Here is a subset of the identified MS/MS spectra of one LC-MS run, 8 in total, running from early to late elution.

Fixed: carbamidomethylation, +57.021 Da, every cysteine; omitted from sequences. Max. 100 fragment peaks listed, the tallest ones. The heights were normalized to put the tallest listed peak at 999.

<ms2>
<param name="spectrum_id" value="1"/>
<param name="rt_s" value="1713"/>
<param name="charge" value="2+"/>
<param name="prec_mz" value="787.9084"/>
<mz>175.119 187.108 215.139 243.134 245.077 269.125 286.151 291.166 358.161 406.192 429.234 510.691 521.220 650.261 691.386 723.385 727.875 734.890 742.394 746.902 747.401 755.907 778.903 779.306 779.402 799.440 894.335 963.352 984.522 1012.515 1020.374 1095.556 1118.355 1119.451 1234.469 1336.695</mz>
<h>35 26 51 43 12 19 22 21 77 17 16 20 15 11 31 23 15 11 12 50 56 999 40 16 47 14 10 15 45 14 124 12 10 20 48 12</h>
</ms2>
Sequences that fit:
- ERIQNAGGSVM[Oxidation]IQR	strong, 90%
Bond coverage: 4 of 13
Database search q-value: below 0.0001
Order taken from the database: I3-V10, M11-Q13
Peak annotations: 755.907 is prec-CH4SO 2+; 779.402 is prec-NH3 2+; 984.522 is a10; 778.903 is prec-H2O 2+; 175.119 is y1; 691.386 is y13-CH4SO 2+; 723.385 is y13 2+; 286.151 is b2; 269.125 is b2-NH3; 1012.515 is b10; 799.440 is y8-CH4SO; 1336.695 is b13-CH4SO; 1095.556 is b11-CH4SO

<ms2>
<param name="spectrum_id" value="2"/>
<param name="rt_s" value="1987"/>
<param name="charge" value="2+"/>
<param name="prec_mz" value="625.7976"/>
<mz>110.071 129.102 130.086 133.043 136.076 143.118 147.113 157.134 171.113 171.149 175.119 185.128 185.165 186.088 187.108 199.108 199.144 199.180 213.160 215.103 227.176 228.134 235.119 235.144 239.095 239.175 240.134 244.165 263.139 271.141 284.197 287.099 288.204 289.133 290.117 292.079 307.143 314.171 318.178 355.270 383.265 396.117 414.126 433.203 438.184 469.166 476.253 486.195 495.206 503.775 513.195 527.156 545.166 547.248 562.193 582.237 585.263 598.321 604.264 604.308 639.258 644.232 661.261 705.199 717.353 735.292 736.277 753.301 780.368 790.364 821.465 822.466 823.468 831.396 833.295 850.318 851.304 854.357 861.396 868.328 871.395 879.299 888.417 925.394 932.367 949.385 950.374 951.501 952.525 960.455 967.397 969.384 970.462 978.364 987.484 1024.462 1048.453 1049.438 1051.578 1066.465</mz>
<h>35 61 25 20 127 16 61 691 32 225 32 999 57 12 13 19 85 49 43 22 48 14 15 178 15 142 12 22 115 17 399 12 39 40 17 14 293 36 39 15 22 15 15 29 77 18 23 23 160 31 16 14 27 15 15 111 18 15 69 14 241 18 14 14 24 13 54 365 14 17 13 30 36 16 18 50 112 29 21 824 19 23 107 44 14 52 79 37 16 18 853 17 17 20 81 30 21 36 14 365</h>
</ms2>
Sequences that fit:
- LAVVEM[Oxidation]QCER	strong, 90%
Bond coverage: 4 of 9
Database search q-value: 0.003
Order taken from the database: L1-A2, E5-E9
Peak annotations: 185.128 is b2; 967.397 is y7; 868.328 is y6; 157.134 is a2; 284.197 is b3; 1066.465 is y8; 171.149 is internal VV-CO; 851.304 is y6-NH3; 199.144 is internal VV; 950.374 is y7-NH3; 949.385 is y7-H2O; 850.318 is y6-H2O; 1049.438 is y8-NH3; 171.113 is internal AV; 175.119 is y1; 383.265 is b4; 1048.453 is y8-H2O; 133.043 is immonium C(cam); 143.118 is internal AV-CO; 355.270 is a4

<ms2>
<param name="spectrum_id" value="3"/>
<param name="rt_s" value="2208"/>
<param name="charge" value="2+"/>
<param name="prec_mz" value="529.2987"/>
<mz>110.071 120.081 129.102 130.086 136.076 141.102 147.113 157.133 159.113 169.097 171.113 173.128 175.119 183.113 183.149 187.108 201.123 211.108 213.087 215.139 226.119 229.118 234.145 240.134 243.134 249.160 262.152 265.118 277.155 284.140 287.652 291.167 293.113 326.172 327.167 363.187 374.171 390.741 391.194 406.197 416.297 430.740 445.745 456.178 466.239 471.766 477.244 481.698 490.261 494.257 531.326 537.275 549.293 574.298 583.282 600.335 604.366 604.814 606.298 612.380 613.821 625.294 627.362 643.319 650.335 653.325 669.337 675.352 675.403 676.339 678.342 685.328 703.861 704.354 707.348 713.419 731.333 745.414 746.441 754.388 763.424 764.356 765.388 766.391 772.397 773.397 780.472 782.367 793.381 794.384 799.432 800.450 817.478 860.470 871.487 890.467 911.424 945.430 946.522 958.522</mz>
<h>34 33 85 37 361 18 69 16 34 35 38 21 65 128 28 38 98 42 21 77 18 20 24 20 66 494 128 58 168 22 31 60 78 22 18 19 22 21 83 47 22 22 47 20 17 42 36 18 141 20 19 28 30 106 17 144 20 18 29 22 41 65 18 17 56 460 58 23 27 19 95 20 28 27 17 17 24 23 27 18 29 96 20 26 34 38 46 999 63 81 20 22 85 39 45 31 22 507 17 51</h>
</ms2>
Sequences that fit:
- VSASIPEVQK	strong, 90%
Bond coverage: 6 of 9
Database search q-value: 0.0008
Order taken from the database: P6-Q9
Peak annotations: 600.335 is y5; 129.102 is y1-H2O; 147.113 is y1; 958.522 is y9; 871.487 is y8; 187.108 is b2; 130.086 is y1-NH3; 169.097 is b2-H2O; 159.113 is a2; 800.450 is y7; 240.134 is b3-H2O; 327.167 is b4-H2O; 713.419 is y6
Probably mixed in: IYEYVESR (2+, m/z 529.76): 175.119 is y1; 262.152 is y2; 277.155 is b2; 391.194 is y3; 406.197 is b3; 490.261 is y4; 653.325 is y5; 782.367 is y6; 945.430 is y7

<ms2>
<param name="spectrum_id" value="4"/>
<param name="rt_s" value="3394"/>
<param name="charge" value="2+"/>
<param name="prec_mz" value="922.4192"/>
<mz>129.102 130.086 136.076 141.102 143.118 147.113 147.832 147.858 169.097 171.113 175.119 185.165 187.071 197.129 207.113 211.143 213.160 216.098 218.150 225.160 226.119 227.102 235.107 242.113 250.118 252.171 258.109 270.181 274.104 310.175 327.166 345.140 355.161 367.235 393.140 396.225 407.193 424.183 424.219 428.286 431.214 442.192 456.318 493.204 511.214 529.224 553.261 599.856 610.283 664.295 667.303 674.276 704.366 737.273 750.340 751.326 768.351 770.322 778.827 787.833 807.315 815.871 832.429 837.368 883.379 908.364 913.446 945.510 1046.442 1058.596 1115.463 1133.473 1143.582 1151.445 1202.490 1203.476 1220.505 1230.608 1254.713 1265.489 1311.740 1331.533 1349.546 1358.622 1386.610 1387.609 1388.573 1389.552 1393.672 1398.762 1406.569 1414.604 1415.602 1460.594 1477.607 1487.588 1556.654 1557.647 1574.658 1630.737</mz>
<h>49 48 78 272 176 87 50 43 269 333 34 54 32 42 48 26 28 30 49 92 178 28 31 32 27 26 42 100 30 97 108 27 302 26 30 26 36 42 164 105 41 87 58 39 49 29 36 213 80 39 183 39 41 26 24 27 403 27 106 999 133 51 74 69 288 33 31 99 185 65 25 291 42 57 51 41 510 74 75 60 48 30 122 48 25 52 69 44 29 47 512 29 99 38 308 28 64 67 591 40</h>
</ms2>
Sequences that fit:
- GLVPAGESSYDTGGENYK	very strong, 99%
Bond coverage: 16 of 17
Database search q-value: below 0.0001
Order taken from the database: G1-L2
Peak annotations: 787.833 is y15 2+; 1574.658 is y15; 1406.569 is y13; 1220.505 is y11; 768.351 is y7; 171.113 is b2; 1477.607 is y14; 355.161 is internal PAGE; 1133.473 is y10; 883.379 is y8; 141.102 is internal PA-CO; 169.097 is internal PA; 1046.442 is y9; 667.303 is y6; 226.119 is internal PAG; 143.118 is a2; 424.219 is y3; 1349.546 is y12; 778.827 is y15-H2O 2+; 270.181 is b3; 310.175 is y2; 147.113 is y1; 442.192 is internal PAGES; 610.283 is y5; 136.076 is immonium Y; 837.368 is y16 2+; 1557.647 is y15-NH3; 1556.654 is y15-H2O; 185.165 is internal LV-CO; 1202.490 is y11-H2O; 129.102 is y1-H2O; 130.086 is y1-NH3; 1389.552 is y13-NH3; 197.129 is internal VP; 258.109 is internal AGE; 1203.476 is y11-NH3; 553.261 is y4; 407.193 is y3-NH3; 187.071 is internal GE; 1331.533 is y12-H2O; 274.104 is internal GES; 216.098 is internal TGG; 529.224 is internal PAGESS; 213.160 is internal LV; 345.140 is internal AGES; 751.326 is y7-NH3; 367.235 is b4; 252.171 is b3-H2O; 1115.463 is y10-H2O; 750.340 is y7-H2O

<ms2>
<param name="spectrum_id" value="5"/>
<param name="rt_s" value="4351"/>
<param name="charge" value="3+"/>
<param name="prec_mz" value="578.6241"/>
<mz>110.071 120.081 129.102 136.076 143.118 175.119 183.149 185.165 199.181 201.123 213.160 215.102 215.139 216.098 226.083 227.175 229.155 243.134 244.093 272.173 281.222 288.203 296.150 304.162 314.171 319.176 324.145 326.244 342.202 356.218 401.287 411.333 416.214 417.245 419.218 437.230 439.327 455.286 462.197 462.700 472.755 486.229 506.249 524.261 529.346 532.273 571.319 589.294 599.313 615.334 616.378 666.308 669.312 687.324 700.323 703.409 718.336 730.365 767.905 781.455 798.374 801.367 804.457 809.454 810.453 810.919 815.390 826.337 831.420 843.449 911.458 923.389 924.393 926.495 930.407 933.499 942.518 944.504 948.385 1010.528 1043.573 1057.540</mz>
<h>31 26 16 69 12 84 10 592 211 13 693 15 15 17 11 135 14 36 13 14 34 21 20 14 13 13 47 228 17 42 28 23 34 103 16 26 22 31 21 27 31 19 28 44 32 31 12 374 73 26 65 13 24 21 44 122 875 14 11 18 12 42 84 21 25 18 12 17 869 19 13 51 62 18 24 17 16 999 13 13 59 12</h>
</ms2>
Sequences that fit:
- HWISYNETSSQLLR	strong, 90%
Bond coverage: 12 of 13
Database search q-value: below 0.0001
Order taken from the database: H1-W2
Peak annotations: 703.409 is y6; 175.119 is y1; 804.457 is y7; 136.076 is immonium Y; 616.378 is y5; 324.145 is b2; 524.261 is b4; 801.367 is b6; 529.346 is y4; 110.071 is immonium H; 401.287 is y3; 506.249 is b4-H2O; 437.230 is b3; 669.312 is b5-H2O; 930.407 is b7; 687.324 is b5; 288.203 is y2; 296.150 is a2; 933.499 is y8; 419.218 is b3-H2O
Probably mixed in: REEAIPLPCMCVTR (3+, m/z 577.95): 486.229 is b4; 599.313 is b5; 666.308 is y5; 809.454 is b7; 826.337 is y6; 923.389 is y7

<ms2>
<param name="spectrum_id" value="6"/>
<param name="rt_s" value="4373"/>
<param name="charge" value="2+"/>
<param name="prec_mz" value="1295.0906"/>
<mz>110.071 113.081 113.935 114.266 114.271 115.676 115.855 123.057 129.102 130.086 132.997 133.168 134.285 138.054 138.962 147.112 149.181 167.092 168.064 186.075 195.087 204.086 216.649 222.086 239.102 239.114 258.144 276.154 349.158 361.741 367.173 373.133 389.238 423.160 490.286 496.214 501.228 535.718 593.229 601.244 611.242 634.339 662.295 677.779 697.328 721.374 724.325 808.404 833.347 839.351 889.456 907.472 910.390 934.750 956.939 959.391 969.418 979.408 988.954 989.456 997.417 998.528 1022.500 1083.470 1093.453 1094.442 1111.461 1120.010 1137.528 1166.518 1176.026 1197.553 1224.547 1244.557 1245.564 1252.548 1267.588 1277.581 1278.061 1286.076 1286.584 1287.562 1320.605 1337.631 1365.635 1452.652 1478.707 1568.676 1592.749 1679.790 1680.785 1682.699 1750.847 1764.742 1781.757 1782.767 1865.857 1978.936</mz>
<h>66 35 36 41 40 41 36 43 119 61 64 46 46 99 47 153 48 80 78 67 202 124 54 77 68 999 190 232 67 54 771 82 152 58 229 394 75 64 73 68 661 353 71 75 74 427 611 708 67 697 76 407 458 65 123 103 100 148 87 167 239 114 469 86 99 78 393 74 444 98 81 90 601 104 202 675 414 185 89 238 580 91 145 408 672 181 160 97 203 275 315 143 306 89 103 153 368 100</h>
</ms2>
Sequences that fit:
- THQEDIDASNIIDDDVSSGSTIEK	very strong, 99%
Bond coverage: 22 of 23
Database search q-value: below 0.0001
Order taken from the database: G19-S20
Peak annotations: 239.114 is b2; 367.173 is b3; 808.404 is y8; 839.351 is b7; 1252.548 is y12; 1365.635 is y13; 611.242 is b5; 724.325 is b6; 1224.547 is b11; 1286.584 is prec-NH3 2+; 1022.500 is y10; 910.390 is b8; 1137.528 is y11; 721.374 is y7; 1337.631 is b12; 907.472 is y9; 496.214 is b4; 1111.461 is b10; 1865.857 is y18; 634.339 is y6; 1680.785 is y16 M+1; 1750.847 is y17; 1679.790 is y16; 997.417 is b9; 1286.076 is prec-H2O 2+; 276.154 is y2; 490.286 is y4; 1592.749 is y15; 258.144 is y2-H2O; 1452.652 is b13; 1478.707 is y14; 1782.767 is b16 M+1; 147.112 is y1; 389.238 is y3; 979.408 is b9-H2O; 1320.605 is b12-NH3; 1682.699 is b15; 129.102 is y1-H2O; 1244.557 is y23 2+; 1781.757 is b16; 969.418 is b18-H2O 2+; 1978.936 is y19; 1093.453 is b10-H2O; 1764.742 is b16-NH3; 1083.470 is a10; 373.133 is internal QED; 1176.026 is y22 2+; 1094.442 is b10-NH3; 889.456 is y9-H2O; 593.229 is b5-H2O; 349.158 is b3-H2O; 833.347 is b15-NH3 2+; 110.071 is immonium H; 130.086 is y1-NH3

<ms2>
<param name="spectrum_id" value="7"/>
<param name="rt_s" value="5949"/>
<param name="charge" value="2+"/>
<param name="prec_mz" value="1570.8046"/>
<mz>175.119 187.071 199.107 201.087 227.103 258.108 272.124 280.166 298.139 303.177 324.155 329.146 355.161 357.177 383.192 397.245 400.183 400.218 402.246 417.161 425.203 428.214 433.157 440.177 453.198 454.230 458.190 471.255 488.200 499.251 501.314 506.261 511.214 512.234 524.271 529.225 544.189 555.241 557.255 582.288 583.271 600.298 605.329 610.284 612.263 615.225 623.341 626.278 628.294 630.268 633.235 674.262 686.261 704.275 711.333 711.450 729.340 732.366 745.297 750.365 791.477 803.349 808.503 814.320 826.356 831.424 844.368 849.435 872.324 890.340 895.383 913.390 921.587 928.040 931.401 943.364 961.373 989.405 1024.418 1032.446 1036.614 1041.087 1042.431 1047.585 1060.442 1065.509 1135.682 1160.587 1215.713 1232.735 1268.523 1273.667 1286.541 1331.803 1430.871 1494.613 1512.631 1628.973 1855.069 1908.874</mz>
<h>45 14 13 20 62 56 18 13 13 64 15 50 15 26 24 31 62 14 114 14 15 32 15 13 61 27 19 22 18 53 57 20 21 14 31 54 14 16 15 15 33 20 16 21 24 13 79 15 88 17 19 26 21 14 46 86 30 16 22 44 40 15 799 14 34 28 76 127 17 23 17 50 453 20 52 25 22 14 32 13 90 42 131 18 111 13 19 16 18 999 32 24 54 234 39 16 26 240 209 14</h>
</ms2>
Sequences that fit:
- VAGEAAETDSEPEPEPTVVPVDLPPLVVQR	very strong, 99%
Bond coverage: 22 of 29
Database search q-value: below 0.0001
Order taken from the database: V1-E4, P12-E13, P14-E15, P16-T17, P25-L26
Peak annotations: 1232.735 is y11; 808.503 is y7; 921.587 is y8; 1628.973 is y15; 1331.803 is y12; 1855.069 is y17; 1042.431 is b11-H2O; 402.246 is y3; 1060.442 is b11; 1036.614 is y9; 628.294 is b7; 711.450 is y6; 623.341 is internal PEPTVV; 844.368 is b9; 303.177 is y2; 227.103 is internal EP; 453.198 is internal EPEP; 501.314 is y4; 258.108 is internal AGE; 1286.541 is b13; 499.251 is b6; 931.401 is b10; 329.146 is internal AGEA; 913.390 is b10-H2O; 711.333 is b8-H2O; 175.119 is y1; 1041.087 is y19 2+; 791.477 is y7-NH3; 1430.871 is y13; 826.356 is b9-H2O; 428.214 is b5; 1268.523 is b13-H2O; 397.245 is internal PTVV; 524.271 is internal PEPTV; 729.340 is b8; 357.177 is b4; 1512.631 is b15; 471.255 is a6; 610.284 is b7-H2O; 600.298 is a7; 928.040 is y17 2+; 201.087 is internal EA; 1135.682 is y10; 272.124 is internal EAA; 1215.713 is y11-NH3; 1494.613 is b15-H2O; 324.155 is internal PEP; 433.157 is internal ETDS; 425.203 is internal PEPT; 187.071 is internal GE; 1908.874 is b19; 400.218 is a5; 417.161 is internal AETD; 1032.446 is a11; 199.107 is internal PT

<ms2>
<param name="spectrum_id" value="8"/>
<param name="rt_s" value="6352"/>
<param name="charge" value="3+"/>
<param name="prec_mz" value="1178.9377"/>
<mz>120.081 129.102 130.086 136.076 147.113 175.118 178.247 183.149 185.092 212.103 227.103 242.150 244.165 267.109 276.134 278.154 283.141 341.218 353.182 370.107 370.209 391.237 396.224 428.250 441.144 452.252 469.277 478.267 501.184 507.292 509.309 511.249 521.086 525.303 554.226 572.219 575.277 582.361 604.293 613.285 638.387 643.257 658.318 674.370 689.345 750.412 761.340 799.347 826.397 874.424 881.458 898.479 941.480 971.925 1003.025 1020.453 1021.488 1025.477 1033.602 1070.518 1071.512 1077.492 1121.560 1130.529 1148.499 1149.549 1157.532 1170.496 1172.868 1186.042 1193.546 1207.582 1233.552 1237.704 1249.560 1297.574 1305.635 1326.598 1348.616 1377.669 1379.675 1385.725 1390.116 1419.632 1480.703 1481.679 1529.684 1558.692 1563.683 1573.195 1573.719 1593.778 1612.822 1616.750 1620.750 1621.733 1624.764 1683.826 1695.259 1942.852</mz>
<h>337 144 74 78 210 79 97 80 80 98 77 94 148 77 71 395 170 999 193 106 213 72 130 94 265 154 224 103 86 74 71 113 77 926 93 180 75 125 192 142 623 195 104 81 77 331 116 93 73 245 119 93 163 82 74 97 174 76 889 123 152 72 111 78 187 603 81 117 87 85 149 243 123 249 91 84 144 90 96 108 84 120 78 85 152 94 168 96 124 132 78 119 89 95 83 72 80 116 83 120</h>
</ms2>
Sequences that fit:
- QLQVINAMIDPDGTLEALNNM[Oxidation]GFPNAILPSPPK	strong, 90%
Bond coverage: 14 of 32
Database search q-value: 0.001
Order taken from the database: Q1-L2, N6-M8, I9-L18, N19-M21, G22-F23, P24-I27
Peak annotations: 341.218 is y3; 525.303 is y5; 1033.602 is y10; 638.387 is y6; 120.081 is immonium F; 750.412 is b7-NH3; 1237.704 is y12; 469.277 is b4; 370.209 is b3; 147.113 is y1; 353.182 is b3-NH3; 283.141 is internal PNA; 452.252 is b4-NH3; 244.165 is y2; 129.102 is y1-H2O; 613.285 is internal PDGTLE; 396.224 is internal PNAI; 582.361 is b5; 881.458 is b8-NH3; 212.103 is internal PN; 428.250 is y4; 242.150 is b2; 898.479 is b8; 1612.822 is y15; 185.092 is internal PS; 507.292 is y5-H2O; 130.086 is y1-NH3; 509.309 is internal PNAIL
Probably mixed in: FRCPEALFQPSFLGMESCGIHETTFNSIMK (3+, m/z 1178.87): 278.154 is y2; 391.237 is y3; 478.267 is y4; 761.340 is b6; 874.424 is b7; 941.480 is y8; 1021.488 is b8; 1070.518 is y9; 1149.549 is b9; 1207.582 is y10; 1480.703 is b12; 1593.778 is b13

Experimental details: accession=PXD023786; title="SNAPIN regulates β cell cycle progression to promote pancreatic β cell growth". The sample under study is from Mus musculus. Sample conditions: strain: Min6; material: pancreatic beta cell line cells; treatment: anti-Flag pull-down; extract: Flag immunoprecipitation eluate. Digestion protease: trypsin. Fragmentation by HCD; spectra measured on Orbitrap Fusion Lumos.